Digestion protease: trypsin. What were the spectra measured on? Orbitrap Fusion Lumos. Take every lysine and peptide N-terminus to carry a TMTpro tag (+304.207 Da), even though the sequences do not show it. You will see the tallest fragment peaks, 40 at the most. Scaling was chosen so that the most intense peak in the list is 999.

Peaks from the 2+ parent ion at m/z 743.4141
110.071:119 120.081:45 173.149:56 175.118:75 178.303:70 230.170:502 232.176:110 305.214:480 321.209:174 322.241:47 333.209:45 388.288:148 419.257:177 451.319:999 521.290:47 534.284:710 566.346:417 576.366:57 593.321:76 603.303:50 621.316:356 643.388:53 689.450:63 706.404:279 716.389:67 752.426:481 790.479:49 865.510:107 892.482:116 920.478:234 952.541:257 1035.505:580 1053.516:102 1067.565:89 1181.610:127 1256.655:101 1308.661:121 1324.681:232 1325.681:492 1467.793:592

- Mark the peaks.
  - y1, 451.319
- y2, 566.346
- y3, 752.426
- y4, 865.510
- y5, 952.541
- y6, 1067.565
- b1, 419.257
- b2, 534.284
- b3, 621.316
- b5, 920.478
- b6, 1035.505
- b3-H2O, 603.303
- b4-H2O, 716.389
- a3, 593.321
- a5, 892.482
- tag ion, 305.214

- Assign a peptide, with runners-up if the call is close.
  {"NN[Deamidated]SLWDK": 0.99}

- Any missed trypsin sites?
  Zero missed sites.